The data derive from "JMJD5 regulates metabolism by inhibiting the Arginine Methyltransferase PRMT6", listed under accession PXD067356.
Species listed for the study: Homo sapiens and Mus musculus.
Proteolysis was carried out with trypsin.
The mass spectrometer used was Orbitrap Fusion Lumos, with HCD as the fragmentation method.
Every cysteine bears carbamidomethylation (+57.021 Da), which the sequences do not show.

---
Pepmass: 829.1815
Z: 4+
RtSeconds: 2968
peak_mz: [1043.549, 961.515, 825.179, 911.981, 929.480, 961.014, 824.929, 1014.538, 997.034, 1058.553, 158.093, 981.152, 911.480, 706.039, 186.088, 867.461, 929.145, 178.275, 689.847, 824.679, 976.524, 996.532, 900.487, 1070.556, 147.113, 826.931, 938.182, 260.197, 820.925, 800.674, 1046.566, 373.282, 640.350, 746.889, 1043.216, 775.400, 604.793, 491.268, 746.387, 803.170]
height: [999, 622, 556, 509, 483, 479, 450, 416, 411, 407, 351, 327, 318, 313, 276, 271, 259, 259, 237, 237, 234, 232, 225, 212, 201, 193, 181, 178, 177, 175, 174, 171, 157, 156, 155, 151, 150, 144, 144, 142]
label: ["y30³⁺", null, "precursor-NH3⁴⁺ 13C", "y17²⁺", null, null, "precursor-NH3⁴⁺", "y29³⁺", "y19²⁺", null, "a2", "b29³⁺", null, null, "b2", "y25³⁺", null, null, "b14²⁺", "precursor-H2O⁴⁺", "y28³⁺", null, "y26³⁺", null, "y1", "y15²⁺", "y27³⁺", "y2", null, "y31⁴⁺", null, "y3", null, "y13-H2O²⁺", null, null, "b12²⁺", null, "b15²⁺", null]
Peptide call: NASNDIVRHGGSLGLGLAAMGTARQ[+0.9840]DVYDLLK
Confidence in the match: 0.45
Lower-ranked matches: NASNDIVRHGGSLGLGLAAMGTARQDVYDLLK with an M+1 precursor (0.10)